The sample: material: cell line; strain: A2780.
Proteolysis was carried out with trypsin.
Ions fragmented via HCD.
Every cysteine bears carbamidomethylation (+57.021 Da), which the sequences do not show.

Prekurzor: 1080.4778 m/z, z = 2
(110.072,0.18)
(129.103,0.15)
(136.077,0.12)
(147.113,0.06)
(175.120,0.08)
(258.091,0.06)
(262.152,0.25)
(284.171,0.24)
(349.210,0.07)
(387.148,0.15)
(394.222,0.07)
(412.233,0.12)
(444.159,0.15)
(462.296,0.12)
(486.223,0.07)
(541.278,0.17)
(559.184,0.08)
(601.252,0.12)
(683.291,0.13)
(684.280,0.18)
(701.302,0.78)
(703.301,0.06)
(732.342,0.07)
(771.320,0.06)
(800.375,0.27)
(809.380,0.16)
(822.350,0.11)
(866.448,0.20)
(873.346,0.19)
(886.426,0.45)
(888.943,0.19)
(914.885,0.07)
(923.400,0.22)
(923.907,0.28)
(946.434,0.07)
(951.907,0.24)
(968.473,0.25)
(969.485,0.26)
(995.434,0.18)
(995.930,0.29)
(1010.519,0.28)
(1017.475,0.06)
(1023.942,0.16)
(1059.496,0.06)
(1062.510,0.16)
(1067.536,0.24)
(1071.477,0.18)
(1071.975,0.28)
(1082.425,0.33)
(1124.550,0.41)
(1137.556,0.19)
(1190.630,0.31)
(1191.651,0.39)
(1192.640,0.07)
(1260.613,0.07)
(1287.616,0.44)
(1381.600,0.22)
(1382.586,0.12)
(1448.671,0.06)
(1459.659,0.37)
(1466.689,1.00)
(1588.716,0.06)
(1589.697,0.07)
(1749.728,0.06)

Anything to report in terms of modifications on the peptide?
Negative.

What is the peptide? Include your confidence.
IGSGPCEGDYGGPLVCEQHK, probability 0.99

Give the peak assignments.
110.072 (H immonium), 129.103 (y(1)-18), 136.077 (Y immonium), 147.113 (y(1)), 258.091 (internal-PC), 284.171 (y(2)), 394.222 (y(3)-18), 412.233 (y(3)), 444.159 (internal-GPCE), 541.278 (y(4)), 559.184 (internal-PCEGD), 683.291 (b(7)-18), 684.280 (y(5)-17), 701.302 (b(7)), 800.375 (y(6)), 873.346 (b(9)), 914.885 (y(16)-17^2), 923.400 (y(16)^2), 923.907 (y(16)^2 isotope), 951.907 (y(17)^2), 995.434 (y(18)^2), 995.930 (y(18)^2 isotope), 1010.519 (y(8)), 1023.942 (y(19)^2), 1067.536 (y(9)), 1071.477 (p-18^2), 1071.975 (p-17^2), 1124.550 (y(10)), 1287.616 (y(11)), 1459.659 (b(15)), 1588.716 (y(14))

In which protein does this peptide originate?
Hepatocyte growth factor (HGF, P14210), residues 664 to 683.

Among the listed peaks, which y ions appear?
y1, y2, y3, y4, y6, y8, y9, y10, y11, y14, y16, y17, y18 and y19.